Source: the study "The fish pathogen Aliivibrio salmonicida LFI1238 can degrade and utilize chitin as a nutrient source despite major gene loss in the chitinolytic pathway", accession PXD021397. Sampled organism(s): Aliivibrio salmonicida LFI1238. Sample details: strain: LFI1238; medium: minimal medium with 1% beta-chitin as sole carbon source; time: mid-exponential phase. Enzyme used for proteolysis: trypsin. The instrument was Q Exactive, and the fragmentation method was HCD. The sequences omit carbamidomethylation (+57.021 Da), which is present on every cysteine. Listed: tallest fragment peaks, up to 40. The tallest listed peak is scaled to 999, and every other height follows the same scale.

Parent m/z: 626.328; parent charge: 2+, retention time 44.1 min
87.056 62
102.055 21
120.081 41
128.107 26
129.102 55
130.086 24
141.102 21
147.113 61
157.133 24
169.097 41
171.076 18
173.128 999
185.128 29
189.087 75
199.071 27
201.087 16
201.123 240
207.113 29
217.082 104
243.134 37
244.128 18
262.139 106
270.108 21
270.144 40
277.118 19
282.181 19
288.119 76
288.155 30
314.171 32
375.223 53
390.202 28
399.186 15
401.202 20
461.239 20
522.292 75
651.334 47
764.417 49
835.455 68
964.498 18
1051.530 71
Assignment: SLSEALEFIDK
Match probability: 99%
Calculated mass: 1250.6394 Da | Share of listed intensity explained: 92% | Cleavages seen: 9 of 10 | Stretches of unproven order: S1-L2
Marked peaks: 102.055 imm(E), 120.081 imm(F), 129.102 y1-H2O, 130.086 y1-NH3, 147.113 y1, 157.133 int AL-CO, 173.128 a2, 185.128 int AL, 189.087 int SE-CO, 199.071 int SE-H2O, 201.087 int EA, 201.123 b2, 217.082 int SE, 243.134 int LE, 244.128 y2-H2O, 262.139 y2, 270.108 int SEA-H2O, 270.144 b3-H2O, 277.118 int EF, 288.119 int SEA, 288.155 b3, 314.171 int EAL, 375.223 y3, 390.202 int LEF, 399.186 b4-H2O, 401.202 int LSEA, 461.239 int ALEF, 522.292 y4, 651.334 y5, 764.417 y6, 835.455 y7, 964.498 y8, 1051.530 y9